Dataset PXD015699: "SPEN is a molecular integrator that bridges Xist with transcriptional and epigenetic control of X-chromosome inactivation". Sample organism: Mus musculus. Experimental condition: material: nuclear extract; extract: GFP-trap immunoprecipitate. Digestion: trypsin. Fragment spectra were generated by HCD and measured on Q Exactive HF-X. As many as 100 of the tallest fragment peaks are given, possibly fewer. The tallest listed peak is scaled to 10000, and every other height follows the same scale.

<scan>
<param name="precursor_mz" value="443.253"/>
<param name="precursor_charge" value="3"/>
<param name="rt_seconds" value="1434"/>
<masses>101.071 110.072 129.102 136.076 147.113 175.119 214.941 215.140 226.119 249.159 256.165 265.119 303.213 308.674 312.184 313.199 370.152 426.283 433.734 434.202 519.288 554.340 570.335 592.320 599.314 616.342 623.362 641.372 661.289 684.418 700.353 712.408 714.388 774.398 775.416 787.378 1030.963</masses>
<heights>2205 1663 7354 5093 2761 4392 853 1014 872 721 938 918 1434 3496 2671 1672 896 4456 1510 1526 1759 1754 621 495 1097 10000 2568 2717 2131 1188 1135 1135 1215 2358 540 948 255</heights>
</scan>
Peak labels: y1+ +R 175.119; y2+ +K 303.213; y4+ +SE 519.288; y5+ +P 616.342; y5++ 308.674; y7+ +SA 774.398; b3+ +RGV 313.199; b4+ +L 426.283; b5+ +Q 554.340; b6+ +S 641.372; b7+ +A 712.408; y5-NH3+ 599.314; b6-H2O+ 623.362; b6-H2O++ 312.184; a7+ 684.418; Imm-Q 101.071
Best candidate: RGVLQSAPSEKR
Confidence in the match: 0.99
Mods: none
Molecular formula: C55H98N20O18
Calculated mass: 1326.7368 Da
Matched intensity: 57%
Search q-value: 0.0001
Order not fixed by the main ion series: R1-V3, S9-E10